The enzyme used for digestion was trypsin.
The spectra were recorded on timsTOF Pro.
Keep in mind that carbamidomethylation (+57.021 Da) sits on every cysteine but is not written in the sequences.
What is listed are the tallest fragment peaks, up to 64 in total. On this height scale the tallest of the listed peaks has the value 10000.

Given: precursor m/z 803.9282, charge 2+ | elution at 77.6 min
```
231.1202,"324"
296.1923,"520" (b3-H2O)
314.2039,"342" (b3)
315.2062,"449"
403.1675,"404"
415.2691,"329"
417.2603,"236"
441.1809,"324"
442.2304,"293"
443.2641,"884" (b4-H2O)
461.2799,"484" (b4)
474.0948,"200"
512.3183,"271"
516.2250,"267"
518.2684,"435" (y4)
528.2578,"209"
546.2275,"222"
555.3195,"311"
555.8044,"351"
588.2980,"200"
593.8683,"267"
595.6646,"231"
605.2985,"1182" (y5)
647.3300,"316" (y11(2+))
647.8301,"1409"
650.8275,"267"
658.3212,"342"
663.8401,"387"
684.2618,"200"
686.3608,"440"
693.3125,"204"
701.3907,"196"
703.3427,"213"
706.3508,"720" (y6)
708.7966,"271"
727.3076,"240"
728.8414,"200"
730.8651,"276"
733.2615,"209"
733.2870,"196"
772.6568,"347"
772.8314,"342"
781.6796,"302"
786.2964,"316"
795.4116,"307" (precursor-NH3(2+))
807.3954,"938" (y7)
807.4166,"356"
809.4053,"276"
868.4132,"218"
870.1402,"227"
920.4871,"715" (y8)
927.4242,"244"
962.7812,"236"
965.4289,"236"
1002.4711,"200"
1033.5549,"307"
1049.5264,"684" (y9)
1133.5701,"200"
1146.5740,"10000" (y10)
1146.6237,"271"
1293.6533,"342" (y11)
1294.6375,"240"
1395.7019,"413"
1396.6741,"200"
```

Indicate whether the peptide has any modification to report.
Nope.

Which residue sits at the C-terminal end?
K = lysine.

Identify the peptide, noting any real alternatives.
VITFPELTTSNWAK (confident, 99%)

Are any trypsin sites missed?
Zero missed sites.

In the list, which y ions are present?
y4, y5, y6, y7, y8, y9, y10 and y11.

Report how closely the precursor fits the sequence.
theoretical_mz=803.9274; error=+1.0 ppm.

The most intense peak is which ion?
That peak, m/z 1146.5740, is y10: the last 10 residues (PELTTSNWAK), charge 1+.